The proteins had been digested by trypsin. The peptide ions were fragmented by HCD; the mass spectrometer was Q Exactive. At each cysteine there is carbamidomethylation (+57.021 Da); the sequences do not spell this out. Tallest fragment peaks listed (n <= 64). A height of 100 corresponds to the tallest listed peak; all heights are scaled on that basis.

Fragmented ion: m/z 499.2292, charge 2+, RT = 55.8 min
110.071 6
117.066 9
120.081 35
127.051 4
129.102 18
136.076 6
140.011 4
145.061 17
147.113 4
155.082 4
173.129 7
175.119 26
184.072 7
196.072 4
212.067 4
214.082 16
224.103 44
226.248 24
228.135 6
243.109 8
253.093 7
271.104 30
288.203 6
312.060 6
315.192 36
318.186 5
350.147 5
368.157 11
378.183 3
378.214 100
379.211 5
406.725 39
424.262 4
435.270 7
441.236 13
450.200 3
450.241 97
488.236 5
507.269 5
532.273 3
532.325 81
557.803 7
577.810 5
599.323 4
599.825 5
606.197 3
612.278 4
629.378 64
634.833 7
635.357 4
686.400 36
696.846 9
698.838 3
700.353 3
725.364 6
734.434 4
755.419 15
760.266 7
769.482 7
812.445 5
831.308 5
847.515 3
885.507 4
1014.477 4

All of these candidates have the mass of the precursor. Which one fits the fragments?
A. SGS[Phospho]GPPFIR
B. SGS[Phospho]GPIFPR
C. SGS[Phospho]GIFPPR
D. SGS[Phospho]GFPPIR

SGS[Phospho]GPPFIR, candidate A.

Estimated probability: 99%
Fragment assignments:
117.066: a2
120.081: F immonium
127.051: b2-18
145.061: b2
155.082: internal GP
175.119: y1
214.082: b3-98
271.104: b4-98
288.203: y2
312.060: b3
315.192: y5^2
368.157: b5-98
378.214: y7-98^2
406.725: y8-98^2
435.270: y3
450.241: precursor-98^2
532.325: y4
612.278: b7-98
629.378: y5
686.400: y6
725.364: b8-98
755.419: y7-98
812.445: y8-98